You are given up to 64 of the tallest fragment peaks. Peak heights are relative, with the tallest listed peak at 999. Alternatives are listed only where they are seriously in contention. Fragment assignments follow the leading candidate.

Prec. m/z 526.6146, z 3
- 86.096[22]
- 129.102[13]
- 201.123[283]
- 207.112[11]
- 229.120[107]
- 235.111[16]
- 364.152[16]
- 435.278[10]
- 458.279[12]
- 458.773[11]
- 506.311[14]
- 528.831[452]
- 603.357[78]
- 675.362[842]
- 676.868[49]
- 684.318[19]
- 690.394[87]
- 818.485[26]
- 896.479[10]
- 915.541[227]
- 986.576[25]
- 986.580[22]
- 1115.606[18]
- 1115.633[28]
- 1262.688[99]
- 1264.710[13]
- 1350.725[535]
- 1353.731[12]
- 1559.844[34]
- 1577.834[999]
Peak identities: 435.278 is y3, 506.311 is y4, 603.357 is y5, 690.394 is y6, 818.485 is y7, 915.541 is y8, 458.279 is y8^2+, 986.580 is y9, 1115.633 is y10, 1262.688 is y11, 675.362 is y12^2+, 229.120 is b2, 201.123 is a2, 1577.834 is p, 364.152 is internal SFE, 86.096 is L/I immonium
Shortlist:
  DLSFEAPKSPAIFR | confident, 99%
Modifications: none; Chemical formula: C73H112N18O21; Source protein: Protein-export protein SecB (secB, Q93TF4); Protein's organism: Pseudomonas fluorescens; Residues whose order the peaks leave open: D1-L2, I12-R14

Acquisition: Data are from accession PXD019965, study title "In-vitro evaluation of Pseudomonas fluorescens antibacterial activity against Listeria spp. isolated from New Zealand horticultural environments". Organism(s): Pseudomonas fluorescens. The sample: material: cells; medium: BHI broth; time: 24 h growth; extract: whole-cell lysate, tryptic digest. Proteolysis: trypsin. MS instrument: TripleTOF 6600.